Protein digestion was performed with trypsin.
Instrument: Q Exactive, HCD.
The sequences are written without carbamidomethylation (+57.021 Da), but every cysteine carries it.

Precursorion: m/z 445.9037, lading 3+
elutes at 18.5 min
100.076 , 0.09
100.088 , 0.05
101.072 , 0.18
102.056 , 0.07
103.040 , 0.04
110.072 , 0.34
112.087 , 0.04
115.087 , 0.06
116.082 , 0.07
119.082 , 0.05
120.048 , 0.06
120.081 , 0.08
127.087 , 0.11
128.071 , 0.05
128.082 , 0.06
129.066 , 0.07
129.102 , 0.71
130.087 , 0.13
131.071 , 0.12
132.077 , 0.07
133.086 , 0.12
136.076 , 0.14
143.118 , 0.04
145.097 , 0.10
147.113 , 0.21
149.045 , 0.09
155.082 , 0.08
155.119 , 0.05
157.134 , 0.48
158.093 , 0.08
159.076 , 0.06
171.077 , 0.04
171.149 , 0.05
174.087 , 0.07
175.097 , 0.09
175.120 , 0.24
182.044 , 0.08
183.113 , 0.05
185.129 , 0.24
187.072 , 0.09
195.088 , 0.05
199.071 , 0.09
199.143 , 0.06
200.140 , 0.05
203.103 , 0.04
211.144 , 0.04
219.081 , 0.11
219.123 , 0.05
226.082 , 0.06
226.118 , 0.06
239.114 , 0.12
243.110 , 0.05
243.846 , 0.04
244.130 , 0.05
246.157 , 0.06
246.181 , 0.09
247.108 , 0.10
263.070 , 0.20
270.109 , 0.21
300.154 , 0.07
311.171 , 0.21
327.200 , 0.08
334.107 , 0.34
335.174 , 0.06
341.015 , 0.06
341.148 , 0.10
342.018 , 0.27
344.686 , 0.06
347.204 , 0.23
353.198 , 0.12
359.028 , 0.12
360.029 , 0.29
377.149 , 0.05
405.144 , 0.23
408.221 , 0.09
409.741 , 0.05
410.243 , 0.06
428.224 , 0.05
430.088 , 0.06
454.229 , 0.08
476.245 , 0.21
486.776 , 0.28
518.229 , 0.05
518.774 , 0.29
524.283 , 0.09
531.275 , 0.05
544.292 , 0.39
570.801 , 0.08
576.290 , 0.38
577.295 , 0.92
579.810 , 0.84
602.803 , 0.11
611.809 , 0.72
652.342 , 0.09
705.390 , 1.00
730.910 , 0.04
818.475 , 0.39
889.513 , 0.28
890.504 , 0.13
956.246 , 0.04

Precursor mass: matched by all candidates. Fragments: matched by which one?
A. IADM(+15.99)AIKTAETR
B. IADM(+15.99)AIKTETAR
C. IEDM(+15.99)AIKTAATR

Answer: B

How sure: very high, 99%
Ion assignments: [(102.06, "E immonium"), (112.09, "R-NH3 immonium"), (157.13, "a2"), (158.09, "y1-NH3"), (175.12, "y1"), (185.13, "b2"), (246.16, "y2"), (300.15, "b3"), (334.11, "int(ADM(+15.99))"), (344.69, "y6-NH3²⁺"), (347.20, "y3"), (353.20, "y6²⁺"), (405.14, "int(ADM(+15.99)A)"), (409.74, "y7²⁺"), (454.23, "b5-CH4SO"), (476.25, "y4"), (486.78, "y9-CH4SO²⁺"), (518.23, "b5"), (518.77, "y9²⁺"), (544.29, "y10-CH4SO²⁺"), (576.29, "y10²⁺"), (577.30, "y5"), (579.81, "y11-CH4SO²⁺"), (602.80, "y11-H2O²⁺"), (611.81, "y11²⁺"), (705.39, "y6"), (818.48, "y7"), (889.51, "y8")]